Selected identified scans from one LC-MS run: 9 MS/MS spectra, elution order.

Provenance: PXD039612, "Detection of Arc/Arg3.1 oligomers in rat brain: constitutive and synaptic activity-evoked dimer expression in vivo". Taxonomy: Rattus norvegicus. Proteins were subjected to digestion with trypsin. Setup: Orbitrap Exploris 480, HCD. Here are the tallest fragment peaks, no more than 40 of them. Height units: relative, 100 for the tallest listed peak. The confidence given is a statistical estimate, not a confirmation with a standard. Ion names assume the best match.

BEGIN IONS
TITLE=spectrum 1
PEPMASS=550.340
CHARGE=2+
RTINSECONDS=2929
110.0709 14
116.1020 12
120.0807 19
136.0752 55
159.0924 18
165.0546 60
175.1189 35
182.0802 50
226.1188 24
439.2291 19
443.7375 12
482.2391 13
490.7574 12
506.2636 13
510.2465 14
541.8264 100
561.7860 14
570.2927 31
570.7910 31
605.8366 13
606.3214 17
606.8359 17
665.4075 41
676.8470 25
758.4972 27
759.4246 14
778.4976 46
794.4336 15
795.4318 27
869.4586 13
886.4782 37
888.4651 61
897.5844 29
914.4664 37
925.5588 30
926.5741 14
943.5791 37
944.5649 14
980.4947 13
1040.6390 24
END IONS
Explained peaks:
- 175.1189: y(1) +R
- 758.4972: y(6)
- 943.5791: y(8) +GQ
- 665.4075: b(6)
- 778.4976: b(7) +L
- 925.5588: b(8) +F
- 541.8264: parent-NH3 2+
- 120.0807: imm F
Rank 1: RGQPLLLFR (prob. 0.95)
Mods: none; Molecular formula: C51H86N16O11; Calculated mass: 1098.6662 Da; Matched intensity: 31%; Source protein: D-3-phosphoglycerate dehydrogenase (Phgdh, O08651); Protein's organism: Rattus norvegicus

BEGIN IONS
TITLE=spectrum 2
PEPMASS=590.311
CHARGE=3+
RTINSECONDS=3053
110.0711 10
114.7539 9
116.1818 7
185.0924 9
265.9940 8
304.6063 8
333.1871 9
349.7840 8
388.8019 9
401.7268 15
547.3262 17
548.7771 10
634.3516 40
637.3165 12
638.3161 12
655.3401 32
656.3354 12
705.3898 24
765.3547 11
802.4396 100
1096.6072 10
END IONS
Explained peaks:
- 333.1871: y(3) +SAR
- 547.3262: y(5) +TI
- 634.3516: y(6) +S
- 705.3898: y(7) +A
- 802.4396: y(8) +P
- 401.7268: y(8) 2+
- 185.0924: b(2) +SP
- 655.3401: b(7)
- 638.3161: b(7)-NH3
Rank 1: SPSLGNVPNTPASTISAR (prob. 0.90)
Mods: none; Molecular formula: C74H125N23O27; Calculated mass: 1767.9115 Da; Matched intensity: 69%

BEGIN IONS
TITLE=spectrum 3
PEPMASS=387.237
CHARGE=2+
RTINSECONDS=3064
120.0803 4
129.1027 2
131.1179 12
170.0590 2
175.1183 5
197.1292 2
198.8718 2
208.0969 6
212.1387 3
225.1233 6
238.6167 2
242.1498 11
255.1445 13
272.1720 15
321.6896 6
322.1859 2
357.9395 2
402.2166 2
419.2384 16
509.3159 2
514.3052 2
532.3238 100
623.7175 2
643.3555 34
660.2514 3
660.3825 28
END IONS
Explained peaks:
- 175.1183: y(1) +R
- 272.1720: y(2) +P
- 419.2384: y(3) +F
- 532.3238: y(4) +L
- 242.1498: b(3) +ALG
- 255.1445: y(2)-NH3
- 402.2166: y(3)-NH3
- 120.0803: imm F
Rank 1: ALGLFPR (prob. 0.85)
Mods: none; Molecular formula: C37H60N10O8; Calculated mass: 772.4596 Da; Matched intensity: 59%; Source protein: Adhesion G protein-coupled receptor E5 (Adgre5, A0ABK0LY89); Protein's organism: Rattus norvegicus

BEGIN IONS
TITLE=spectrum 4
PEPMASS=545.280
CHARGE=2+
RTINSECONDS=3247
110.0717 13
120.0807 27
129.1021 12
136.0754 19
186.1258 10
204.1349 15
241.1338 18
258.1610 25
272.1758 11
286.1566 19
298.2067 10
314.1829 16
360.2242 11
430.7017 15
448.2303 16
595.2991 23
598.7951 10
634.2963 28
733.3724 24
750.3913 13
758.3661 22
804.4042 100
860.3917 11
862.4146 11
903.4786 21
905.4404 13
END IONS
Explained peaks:
- 448.2303: y(3) +IC(+57.02)R
- 634.2963: y(5) +AD
- 733.3724: y(6) +V
- 804.4042: y(7) +A
- 903.4786: y(8) +V
- 286.1566: b(2) +WV
- 258.1610: a(2)
Rank 1: WVAVADIC(+57.02)R (prob. 0.99)
Mods: carbamidomethylation on C8; Molecular formula: C48H76N14O13S; Calculated mass: 1088.5437 Da; Matched intensity: 45%

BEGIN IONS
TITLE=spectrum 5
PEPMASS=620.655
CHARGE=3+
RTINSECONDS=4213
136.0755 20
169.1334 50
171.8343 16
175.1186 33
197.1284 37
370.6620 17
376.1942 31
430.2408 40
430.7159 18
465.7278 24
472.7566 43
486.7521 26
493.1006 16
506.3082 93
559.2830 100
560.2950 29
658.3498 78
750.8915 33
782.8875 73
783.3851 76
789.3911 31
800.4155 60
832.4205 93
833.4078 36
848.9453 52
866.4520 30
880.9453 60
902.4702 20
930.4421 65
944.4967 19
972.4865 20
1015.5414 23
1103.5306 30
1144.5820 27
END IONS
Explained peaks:
- 175.1186: y(1) +R
- 430.2408: y(4) +ASP
- 559.2830: y(5) +E
- 658.3498: y(6) +V
- 789.3911: y(7) +M
- 902.4702: y(8) +L
- 782.8875: y(13) 2+
- 832.4205: y(14) 2+ +V
- 880.9453: y(15) 2+ +P
- 197.1284: b(2) +VP
- 800.4155: y(14)-CH4SO 2+
- 848.9453: y(15)-CH4SO 2+
- 169.1334: a(2)
- 783.3851: y(13) 2+ isotope
Rank 1: VPVFRPM(+15.99)DLMVEASPR (prob. 0.98)
Mods: oxidation on M7; Molecular formula: C82H134N22O23S2; Calculated mass: 1858.9434 Da; Matched intensity: 57%; Source protein: Serine/threonine-protein phosphatase 2A 55 kDa regulatory subunit B alpha isoform (Ppp2r2a, P36876); Protein's organism: Rattus norvegicus

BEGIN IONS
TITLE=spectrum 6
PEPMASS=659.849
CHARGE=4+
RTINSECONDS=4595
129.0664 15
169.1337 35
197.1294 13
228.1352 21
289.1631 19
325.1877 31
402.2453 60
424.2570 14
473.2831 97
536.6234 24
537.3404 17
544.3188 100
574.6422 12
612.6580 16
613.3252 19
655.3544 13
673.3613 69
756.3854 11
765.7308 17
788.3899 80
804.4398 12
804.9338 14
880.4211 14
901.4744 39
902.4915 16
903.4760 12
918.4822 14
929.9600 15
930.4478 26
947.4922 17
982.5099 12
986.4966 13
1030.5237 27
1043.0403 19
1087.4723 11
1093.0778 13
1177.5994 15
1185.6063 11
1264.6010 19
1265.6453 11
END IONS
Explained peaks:
- 289.1631: y(2) +NR
- 402.2453: y(3) +L
- 473.2831: y(4) +A
- 544.3188: y(5) +A
- 673.3613: y(6) +E
- 788.3899: y(7) +D
- 901.4744: y(8) +L
- 1030.5237: y(9) +E
- 1177.5994: y(10) +F
- 1264.6010: y(11) +S
- 880.4211: y(15) 2+
- 929.9600: y(16) 2+ +V
- 986.4966: y(17) 2+ +I
- 1043.0403: y(18) 2+ +L
- 129.0664: b(2) +AG
- 325.1877: b(4) +PV
- 982.5099: b(18) 2+
- 655.3544: b(18) 3+
- 169.1337: int PV-CO
- 197.1294: int PV
- 228.1352: int VQ
- 424.2570: int PVQV
- 537.3404: int PVQVL
Rank 1: AGPVQVLIVKDDHSFELDEAALNR (prob. 0.99)
Mods: none; Molecular formula: C116H186N32O38; Calculated mass: 2635.3606 Da; Matched intensity: 75%

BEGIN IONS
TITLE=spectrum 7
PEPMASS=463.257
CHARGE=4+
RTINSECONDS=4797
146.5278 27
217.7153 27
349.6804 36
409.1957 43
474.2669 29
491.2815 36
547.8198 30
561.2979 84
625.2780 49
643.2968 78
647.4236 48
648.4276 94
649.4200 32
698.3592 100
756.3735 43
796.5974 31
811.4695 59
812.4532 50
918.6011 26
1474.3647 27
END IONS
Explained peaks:
- 474.2669: y(4)
- 561.2979: y(5) +S
- 698.3592: y(6) +H
- 349.6804: y(6) 2+
- 491.2815: y(9) 2+ +AVL
- 547.8198: y(10) 2+ +L
- 409.1957: b(3) +RHD
- 643.2968: b(5) +FS
- 756.3735: b(6) +L
- 625.2780: b(5)-H2O
Rank 1: RHDFSLLAVLHSIGER (prob. 0.90)
Mods: none; Molecular formula: C82H132N26O23; Calculated mass: 1848.9959 Da; Matched intensity: 56%; Source protein: Gasdermin domain containing 1 (Predicted), isoform CRA_a (Gsdmd, A6HS22); Protein's organism: Rattus norvegicus

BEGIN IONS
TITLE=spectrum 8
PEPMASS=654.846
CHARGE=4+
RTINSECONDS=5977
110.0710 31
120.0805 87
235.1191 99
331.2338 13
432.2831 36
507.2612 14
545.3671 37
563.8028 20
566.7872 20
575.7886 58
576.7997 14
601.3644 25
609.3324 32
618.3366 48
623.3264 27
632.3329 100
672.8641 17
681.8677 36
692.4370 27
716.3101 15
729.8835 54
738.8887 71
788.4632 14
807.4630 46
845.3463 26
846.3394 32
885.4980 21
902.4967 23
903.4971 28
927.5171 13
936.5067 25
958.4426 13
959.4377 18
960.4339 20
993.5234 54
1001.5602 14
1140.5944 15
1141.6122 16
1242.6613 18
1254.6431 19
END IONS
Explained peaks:
- 331.2338: y(3) +ALK
- 432.2831: y(4) +T
- 545.3671: y(5) +L
- 692.4370: y(6) +F
- 807.4630: y(7) +D
- 936.5067: y(8) +E
- 993.5234: y(9) +G
- 1140.5944: y(10) +F
- 1254.6431: y(11) +N
- 235.1191: b(2) +HP
- 575.7886: b(11) 2+
- 632.3329: b(12) 2+ +I
- 681.8677: b(13) 2+ +V
- 738.8887: b(14) 2+ +N
- 566.7872: b(11)-H2O 2+
- 623.3264: b(12)-H2O 2+
- 672.8641: b(13)-H2O 2+
- 729.8835: b(14)-H2O 2+
- 110.0710: imm H
- 120.0805: imm F
Rank 1: HPTGGSFVRPNIVNFGEDFLTALK (prob. 0.99)
Mods: none; Molecular formula: C120H182N32O34; Calculated mass: 2615.3496 Da; Matched intensity: 67%
Probably co-isolated: GHYTEGAELVDSVLDVVR (3+, m/z 653.67): y(5) 601.3644, b(8) 845.3463, y(8) 902.4967, y(9) 1001.5602

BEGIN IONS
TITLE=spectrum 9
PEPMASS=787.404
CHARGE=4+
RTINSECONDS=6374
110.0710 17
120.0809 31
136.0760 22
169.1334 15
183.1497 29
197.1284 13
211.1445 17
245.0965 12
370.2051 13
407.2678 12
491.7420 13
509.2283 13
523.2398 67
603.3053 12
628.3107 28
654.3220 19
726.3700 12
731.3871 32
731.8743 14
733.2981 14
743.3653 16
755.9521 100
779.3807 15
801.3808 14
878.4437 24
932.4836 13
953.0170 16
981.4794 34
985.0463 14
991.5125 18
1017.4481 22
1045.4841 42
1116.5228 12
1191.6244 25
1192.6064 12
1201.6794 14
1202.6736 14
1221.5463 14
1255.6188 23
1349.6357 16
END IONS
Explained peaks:
- 654.3220: y(6)
- 801.3808: y(7) +F
- 1045.4841: y(9) +PM(+15.99)
- 523.2398: y(9) 2+
- 1255.6188: y(11) +PL
- 628.3107: y(11) 2+
- 726.3700: y(13) 2+ +PV
- 733.2981: b(6)
- 1017.4481: b(9) +VGQ
- 509.2283: b(9) 2+
- 1116.5228: b(10) +V
- 743.3653: b(14) 2+
- 981.4794: y(9)-CH4SO
- 1191.6244: y(11)-CH4SO
- 169.1334: int VP-CO
- 183.1497: int PI-CO
- 197.1284: int VP
- 211.1445: int PI
- 245.0965: int PM(+15.99)
- 407.2678: int VPIP
- 110.0710: imm H
- 120.0809: imm F
- 136.0760: imm Y
Rank 1: YAHM(+15.99)VDVGQVGVNVPIPVPLPM(+15.99)FSFTGSR (prob. 0.90)
Mods: oxidation on M4 and oxidation on M22; Molecular formula: C143H220N36O40S2; Calculated mass: 3145.5729 Da; Matched intensity: 59%; Source protein: Methylmalonate-semialdehyde/malonate-semialdehyde dehydrogenase [acylating], mitochondrial (Aldh6a1, Q02253); Protein's organism: Rattus norvegicus